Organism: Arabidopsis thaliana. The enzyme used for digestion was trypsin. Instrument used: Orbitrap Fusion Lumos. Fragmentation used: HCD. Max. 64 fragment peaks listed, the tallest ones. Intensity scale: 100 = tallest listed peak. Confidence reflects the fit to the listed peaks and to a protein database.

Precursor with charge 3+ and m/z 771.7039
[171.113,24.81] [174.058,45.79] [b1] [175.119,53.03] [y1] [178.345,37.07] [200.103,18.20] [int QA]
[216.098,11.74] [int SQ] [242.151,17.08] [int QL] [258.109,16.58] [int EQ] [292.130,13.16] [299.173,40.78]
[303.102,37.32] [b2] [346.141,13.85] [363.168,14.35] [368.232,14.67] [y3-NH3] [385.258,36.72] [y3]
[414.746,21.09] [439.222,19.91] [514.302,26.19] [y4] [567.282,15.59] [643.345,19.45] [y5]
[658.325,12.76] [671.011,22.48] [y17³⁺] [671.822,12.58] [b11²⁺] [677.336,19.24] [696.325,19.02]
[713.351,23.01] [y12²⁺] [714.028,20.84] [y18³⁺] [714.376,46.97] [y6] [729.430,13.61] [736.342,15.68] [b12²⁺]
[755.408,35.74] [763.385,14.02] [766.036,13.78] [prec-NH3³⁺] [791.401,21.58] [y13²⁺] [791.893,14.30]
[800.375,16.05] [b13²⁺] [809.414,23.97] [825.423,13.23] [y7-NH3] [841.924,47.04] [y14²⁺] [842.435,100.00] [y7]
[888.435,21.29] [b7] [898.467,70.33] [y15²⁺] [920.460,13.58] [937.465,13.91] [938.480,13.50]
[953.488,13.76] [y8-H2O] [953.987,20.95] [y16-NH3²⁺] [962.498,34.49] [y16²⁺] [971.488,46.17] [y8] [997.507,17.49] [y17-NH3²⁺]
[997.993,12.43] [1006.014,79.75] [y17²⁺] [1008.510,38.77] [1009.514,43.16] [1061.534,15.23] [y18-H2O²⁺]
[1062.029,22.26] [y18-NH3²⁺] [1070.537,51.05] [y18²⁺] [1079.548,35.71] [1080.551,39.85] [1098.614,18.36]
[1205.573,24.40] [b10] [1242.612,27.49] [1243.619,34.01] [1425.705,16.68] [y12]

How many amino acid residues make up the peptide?
It has 19 residues.

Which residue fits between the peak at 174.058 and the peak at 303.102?
The peaks are 129.044 apart, matching glutamate (E) with residue mass 129.043.

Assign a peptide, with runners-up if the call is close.
[+42.0106]-MESQLTRPYGHEQAEEPIR - 99%
Apparently also in the isolation window: VAQYAAQLEQYEK (2+, m/z 770.89): b2 171.11, b3 299.17, y3 439.22, y4 567.28, y5 696.33, y6 809.41, y7 937.47, y8 1008.51, y9 1079.55, y10 1242.61